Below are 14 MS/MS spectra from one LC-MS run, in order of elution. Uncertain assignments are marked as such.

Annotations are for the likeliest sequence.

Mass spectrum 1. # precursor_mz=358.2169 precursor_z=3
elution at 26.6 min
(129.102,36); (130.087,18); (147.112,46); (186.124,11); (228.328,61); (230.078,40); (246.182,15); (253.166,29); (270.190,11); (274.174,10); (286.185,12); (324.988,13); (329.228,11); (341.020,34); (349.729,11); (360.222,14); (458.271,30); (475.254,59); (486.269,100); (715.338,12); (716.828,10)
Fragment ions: 147.112 is y1 +K, 186.124 is b2 +KG, 129.102 is y1-H2O, 130.087 is y1-NH3
Peptide candidates:
#1 KGIVLDAQTK (60%)

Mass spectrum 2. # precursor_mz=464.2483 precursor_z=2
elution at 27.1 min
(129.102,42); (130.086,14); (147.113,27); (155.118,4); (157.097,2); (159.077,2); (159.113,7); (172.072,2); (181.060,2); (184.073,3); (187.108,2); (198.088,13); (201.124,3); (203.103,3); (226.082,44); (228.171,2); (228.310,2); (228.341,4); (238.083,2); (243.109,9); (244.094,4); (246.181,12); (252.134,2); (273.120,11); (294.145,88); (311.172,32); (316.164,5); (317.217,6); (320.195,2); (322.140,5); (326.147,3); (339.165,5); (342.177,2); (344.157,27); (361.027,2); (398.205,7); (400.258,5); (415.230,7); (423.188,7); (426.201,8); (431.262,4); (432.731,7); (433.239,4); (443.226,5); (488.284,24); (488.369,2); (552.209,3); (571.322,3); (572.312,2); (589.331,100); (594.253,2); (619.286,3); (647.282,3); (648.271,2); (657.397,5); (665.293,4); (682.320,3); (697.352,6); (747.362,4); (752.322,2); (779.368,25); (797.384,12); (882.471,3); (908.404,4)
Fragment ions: -
Peptide candidates: unidentified

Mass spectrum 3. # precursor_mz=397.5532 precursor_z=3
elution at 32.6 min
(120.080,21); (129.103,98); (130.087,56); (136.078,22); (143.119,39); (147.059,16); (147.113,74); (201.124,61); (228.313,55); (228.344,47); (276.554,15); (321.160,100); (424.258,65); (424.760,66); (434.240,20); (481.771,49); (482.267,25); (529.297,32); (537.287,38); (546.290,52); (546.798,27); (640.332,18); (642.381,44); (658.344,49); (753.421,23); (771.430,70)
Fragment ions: 147.113 is y1 +K, 546.290 is y10^2+, 201.124 is b2 +VT, 129.103 is y1-H2O, 130.087 is y1-NH3, 537.287 is y10-H2O^2+
Peptide candidates:
#1 VTLSC[+57.0215]IGLEAK (70%)

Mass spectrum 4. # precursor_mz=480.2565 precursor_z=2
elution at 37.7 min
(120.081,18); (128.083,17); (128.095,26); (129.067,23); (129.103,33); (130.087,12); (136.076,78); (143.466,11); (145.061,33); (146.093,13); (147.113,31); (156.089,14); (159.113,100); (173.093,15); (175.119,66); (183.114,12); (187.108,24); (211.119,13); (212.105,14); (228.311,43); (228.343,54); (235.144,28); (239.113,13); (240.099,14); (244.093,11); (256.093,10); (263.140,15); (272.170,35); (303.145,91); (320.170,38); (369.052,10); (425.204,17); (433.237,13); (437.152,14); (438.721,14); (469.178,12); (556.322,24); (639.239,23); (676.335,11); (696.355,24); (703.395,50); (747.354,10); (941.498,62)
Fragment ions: 175.119 is y1 +R, 272.170 is y2 +P, 556.322 is y5 +NAV, 703.395 is y6 +F, 239.113 is b2-H2O, 240.099 is b2-NH3, 120.081 is immonium F
Peptide candidates:
#1 QQFNAVPR (75%)

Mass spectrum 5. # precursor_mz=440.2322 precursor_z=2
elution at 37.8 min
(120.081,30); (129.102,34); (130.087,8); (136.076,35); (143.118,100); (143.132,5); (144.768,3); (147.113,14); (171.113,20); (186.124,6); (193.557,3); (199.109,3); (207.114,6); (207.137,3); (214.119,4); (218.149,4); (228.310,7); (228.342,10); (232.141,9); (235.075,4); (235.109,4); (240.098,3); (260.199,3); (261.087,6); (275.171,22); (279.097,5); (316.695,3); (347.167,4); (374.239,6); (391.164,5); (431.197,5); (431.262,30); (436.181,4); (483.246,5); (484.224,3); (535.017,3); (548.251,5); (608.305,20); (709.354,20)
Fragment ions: 147.113 is y1 +K, 218.149 is y2 +A, 275.171 is y3 +G, 235.109 is b2 +AY, 129.102 is y1-H2O, 130.087 is y1-NH3, 207.114 is a2, 136.076 is immonium Y
Peptide candidates:
#1 AYLQEGAK (30%)

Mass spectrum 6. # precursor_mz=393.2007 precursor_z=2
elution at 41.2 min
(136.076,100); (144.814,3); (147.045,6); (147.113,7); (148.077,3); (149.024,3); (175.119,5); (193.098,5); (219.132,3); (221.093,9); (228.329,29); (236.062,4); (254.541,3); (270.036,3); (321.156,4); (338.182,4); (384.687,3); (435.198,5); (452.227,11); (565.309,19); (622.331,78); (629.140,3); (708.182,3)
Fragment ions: 175.119 is y1 +R, 565.309 is y5, 622.331 is y6 +G, 221.093 is b2 +YG, 193.098 is a2, 384.687 is p-NH3^2+, 136.076 is immonium Y
Peptide candidates:
#1 YGFVSGR (30%)

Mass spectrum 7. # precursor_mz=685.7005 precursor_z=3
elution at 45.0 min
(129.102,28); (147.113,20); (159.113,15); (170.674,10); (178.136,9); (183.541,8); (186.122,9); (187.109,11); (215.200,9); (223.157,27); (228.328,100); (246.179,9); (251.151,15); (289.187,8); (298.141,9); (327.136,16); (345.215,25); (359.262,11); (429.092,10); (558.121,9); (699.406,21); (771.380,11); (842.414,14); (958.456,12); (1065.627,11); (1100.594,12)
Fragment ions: 147.113 is y1 +K, 289.187 is y3 +AA, 699.406 is y7, 1100.594 is y11, 251.151 is b2 +HI, 771.380 is b6, 842.414 is b7 +A, 129.102 is y1-H2O, 223.157 is a2, 298.141 is int. PAE
Peptide candidates:
#1 HIYTQQAIESGKPAEIAAK (90%)
Source protein: Elongation factor Ts (tsf, A0AAX2J2T0)
Order not fixed by the main ion series: H1-I2, Y3-Q6, E9-K12, P13-I16

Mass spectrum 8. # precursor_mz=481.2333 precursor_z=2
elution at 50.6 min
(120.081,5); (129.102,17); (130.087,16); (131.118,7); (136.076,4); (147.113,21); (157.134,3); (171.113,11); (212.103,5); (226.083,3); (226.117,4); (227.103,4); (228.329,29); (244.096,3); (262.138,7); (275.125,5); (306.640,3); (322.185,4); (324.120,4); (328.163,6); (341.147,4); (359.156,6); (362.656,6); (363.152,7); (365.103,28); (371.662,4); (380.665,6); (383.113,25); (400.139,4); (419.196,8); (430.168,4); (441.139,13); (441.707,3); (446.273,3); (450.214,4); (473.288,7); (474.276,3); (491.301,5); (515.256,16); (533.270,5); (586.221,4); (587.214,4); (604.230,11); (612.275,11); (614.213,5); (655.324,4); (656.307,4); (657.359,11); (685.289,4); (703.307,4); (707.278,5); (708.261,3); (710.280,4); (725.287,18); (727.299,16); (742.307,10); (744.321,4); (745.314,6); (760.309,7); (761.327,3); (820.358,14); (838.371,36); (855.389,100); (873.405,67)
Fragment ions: -
Peptide candidates: unknown

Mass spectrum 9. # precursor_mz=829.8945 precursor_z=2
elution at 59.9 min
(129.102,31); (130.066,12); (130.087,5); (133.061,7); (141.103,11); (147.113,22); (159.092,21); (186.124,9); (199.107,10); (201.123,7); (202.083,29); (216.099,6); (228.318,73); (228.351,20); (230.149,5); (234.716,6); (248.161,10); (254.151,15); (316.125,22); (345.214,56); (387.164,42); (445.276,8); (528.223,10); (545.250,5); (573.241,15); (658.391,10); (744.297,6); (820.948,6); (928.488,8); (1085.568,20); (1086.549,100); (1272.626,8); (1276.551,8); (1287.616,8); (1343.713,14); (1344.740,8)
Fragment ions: -
Peptide candidates: no confident match

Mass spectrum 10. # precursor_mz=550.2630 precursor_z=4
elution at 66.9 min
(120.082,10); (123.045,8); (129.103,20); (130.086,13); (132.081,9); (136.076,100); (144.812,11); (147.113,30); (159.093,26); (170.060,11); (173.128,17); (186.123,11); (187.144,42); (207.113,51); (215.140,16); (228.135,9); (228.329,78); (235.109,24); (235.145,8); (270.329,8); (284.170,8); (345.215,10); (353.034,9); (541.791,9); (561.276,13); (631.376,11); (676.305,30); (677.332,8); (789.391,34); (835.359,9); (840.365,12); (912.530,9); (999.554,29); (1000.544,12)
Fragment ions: 147.113 is y1 +K, 284.170 is y2 +H, 561.276 is y4 +YN, 676.305 is y5 +D, 789.391 is y6 +I, 235.109 is b2 +AY, 129.103 is y1-H2O, 130.086 is y1-NH3, 207.113 is a2, 228.135 is int. VQ, 120.082 is immonium F, 136.076 is immonium Y
Peptide candidates:
#1 AYVQGFHGYGESLIDYNHK (90%)
Source protein: Phospholipase A1 (NCTC10529_01206, A0AAX2J3H7)
Order not fixed by the main ion series: A1-Y2, V3-L13, Y16-N17

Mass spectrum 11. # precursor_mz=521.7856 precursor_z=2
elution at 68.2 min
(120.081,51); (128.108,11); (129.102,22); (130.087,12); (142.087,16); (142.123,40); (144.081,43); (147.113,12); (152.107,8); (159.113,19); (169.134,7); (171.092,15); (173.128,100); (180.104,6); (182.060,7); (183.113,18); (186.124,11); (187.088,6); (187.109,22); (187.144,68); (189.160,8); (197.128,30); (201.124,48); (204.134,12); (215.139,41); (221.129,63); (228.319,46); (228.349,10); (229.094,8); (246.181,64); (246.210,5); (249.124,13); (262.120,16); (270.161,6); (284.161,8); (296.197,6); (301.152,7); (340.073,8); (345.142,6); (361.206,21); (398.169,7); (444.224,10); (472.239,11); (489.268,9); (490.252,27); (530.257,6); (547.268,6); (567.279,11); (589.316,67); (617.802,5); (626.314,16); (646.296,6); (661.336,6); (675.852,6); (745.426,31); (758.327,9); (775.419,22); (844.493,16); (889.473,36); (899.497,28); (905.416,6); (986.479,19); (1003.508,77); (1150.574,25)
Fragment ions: -
Peptide candidates: unassigned

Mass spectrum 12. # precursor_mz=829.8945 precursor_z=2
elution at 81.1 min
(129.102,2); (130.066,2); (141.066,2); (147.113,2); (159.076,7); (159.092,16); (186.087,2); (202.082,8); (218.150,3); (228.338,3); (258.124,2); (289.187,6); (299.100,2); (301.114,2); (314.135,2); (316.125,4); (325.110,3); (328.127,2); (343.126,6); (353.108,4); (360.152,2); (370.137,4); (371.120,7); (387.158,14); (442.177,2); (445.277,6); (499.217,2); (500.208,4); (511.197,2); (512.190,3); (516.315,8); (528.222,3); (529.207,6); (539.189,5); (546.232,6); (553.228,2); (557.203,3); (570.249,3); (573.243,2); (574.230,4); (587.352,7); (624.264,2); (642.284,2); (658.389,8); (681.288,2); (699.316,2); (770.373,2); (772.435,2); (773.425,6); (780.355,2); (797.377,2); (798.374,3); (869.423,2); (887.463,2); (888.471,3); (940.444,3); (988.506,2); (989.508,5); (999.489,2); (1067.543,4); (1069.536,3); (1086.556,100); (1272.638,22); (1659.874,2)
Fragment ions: -
Peptide candidates: no confident match

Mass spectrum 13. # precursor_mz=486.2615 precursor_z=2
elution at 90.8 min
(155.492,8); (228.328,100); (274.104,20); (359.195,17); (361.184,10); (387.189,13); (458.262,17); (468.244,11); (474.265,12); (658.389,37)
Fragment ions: 361.184 is y3 +EGR, 474.265 is y4 +L
Peptide candidates:
#1 TAPEVLEGR (75%)

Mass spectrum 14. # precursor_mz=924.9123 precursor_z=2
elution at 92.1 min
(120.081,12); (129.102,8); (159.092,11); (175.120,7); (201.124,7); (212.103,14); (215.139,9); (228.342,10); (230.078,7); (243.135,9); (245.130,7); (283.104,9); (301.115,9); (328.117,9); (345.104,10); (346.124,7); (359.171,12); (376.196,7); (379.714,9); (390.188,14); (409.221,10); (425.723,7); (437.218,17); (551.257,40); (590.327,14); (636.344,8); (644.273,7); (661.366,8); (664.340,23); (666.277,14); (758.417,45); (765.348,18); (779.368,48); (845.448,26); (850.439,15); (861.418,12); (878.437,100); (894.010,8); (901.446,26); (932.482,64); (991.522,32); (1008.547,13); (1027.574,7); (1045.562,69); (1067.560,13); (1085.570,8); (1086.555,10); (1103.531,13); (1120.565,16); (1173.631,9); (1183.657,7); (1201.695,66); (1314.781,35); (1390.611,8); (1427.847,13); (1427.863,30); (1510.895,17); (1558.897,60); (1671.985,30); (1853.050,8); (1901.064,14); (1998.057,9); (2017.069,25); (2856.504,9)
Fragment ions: 901.446 is y7, 1390.611 is y12, 346.124 is b3 +ESE, 129.102 is y1-H2O, 328.117 is b3-H2O, 120.081 is immonium F
Peptide candidates:
#1 ESELSAESDPFSEFFK (55%)

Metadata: The sample derives from Kingella kingae PYKK081. Proteomic identification of proteins in purified type IV pili from wild-type Kingella kingae strain KK03, used to find the minor pilins that make up the pilus. A single pilus preparation was analysed; the rest of the study used genetics, adherence, motility and transformation assays. Recorded for this sample: strain: KK03; genotype: wild type; material: purified type IV pili; medium: chocolate agar. The proteins underwent trypsin digestion. Measured on Orbitrap Exploris 480.